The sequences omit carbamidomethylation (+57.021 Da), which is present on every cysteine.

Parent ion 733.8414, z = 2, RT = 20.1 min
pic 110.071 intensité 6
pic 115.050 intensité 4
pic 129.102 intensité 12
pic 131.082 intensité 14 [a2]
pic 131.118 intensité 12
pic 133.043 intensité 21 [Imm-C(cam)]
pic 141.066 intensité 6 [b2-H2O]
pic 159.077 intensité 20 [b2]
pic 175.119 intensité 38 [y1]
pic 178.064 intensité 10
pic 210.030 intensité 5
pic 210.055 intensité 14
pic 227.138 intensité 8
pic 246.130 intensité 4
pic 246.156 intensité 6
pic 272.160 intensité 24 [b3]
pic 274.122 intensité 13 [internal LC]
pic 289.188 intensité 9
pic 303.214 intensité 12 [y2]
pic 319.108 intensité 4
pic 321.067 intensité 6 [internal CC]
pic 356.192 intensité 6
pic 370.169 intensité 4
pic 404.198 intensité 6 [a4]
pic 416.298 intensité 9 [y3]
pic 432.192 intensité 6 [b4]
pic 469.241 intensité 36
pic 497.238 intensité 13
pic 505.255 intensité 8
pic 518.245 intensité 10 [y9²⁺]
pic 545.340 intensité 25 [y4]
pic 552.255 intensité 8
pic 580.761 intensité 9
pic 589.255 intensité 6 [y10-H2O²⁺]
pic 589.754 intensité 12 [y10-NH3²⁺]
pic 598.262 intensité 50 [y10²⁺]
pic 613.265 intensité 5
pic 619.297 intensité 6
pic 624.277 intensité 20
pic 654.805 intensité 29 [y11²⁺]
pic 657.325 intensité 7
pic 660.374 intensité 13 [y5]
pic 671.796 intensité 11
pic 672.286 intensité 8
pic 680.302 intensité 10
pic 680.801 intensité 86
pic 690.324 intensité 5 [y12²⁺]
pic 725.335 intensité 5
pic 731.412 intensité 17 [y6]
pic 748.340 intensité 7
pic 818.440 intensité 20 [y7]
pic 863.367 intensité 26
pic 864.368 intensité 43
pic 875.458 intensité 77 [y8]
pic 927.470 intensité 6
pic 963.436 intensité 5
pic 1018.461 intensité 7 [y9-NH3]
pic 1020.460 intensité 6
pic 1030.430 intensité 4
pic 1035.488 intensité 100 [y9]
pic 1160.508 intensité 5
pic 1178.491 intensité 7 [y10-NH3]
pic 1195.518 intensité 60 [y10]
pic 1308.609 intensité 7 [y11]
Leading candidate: SALCCGSADEIKR (confident, 99%)
Share of listed intensity explained: 58% | Backbone bonds with an ion: 12 of 12 | Protein match: Sedoheptulose-1,7-bisphosphatase (TGGT1_235700, A0A125YJ67) | Taxon: Toxoplasma gondii | Precursor neutral mass: 1465.668 Da

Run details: Sampled organism(s): Toxoplasma gondii GT1. Sample details: material: tachyzoites. Digestion protease: trypsin. Tandem mass spectra were obtained on Q Exactive.